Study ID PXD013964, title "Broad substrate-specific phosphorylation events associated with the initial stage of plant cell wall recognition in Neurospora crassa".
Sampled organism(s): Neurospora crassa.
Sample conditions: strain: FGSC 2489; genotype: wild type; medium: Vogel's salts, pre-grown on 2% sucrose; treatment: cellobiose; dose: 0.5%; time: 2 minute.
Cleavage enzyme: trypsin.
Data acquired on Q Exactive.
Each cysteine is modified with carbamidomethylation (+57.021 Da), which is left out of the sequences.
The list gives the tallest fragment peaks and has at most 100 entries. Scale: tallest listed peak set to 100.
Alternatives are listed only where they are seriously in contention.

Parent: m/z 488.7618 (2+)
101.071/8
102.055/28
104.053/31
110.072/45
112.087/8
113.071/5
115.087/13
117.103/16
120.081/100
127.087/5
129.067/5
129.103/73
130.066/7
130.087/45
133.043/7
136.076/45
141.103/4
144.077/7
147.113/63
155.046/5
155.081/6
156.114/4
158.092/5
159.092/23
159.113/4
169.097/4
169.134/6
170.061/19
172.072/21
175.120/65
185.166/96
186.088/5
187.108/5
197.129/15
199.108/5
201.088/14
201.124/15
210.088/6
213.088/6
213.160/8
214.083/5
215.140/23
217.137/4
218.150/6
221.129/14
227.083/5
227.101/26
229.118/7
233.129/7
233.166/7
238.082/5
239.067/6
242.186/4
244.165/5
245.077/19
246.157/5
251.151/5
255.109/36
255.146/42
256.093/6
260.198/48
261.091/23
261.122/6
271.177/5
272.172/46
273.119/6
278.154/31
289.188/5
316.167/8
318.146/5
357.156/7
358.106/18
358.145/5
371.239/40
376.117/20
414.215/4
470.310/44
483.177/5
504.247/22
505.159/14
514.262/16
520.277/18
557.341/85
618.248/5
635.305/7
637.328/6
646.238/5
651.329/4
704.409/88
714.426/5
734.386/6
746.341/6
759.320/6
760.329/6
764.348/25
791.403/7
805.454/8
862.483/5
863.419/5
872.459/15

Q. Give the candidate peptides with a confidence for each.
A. NGTFSVVPR
Certainty: 99%

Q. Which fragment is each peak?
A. 175.120 -> y1 +R, 272.172 -> y2 +P, 371.239 -> y3 +V, 470.310 -> y4 +V, 557.341 -> y5 +S, 704.409 -> y6 +F, 805.454 -> y7 +T, 862.483 -> y8 +G, 172.072 -> b2 +NG, 273.119 -> b3 +T, 158.092 -> y1-NH3, 255.146 -> y2-NH3, 155.046 -> b2-NH3, 255.109 -> b3-H2O, 256.093 -> b3-NH3, 144.077 -> a2, 112.087 -> R-NH3 immonium, 120.081 -> F immonium

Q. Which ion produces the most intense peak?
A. The peak at m/z 120.081 is F immonium: the immonium ion of phenylalanine.

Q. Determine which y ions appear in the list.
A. y1, y2, y3, y4, y5, y6, y7 and y8.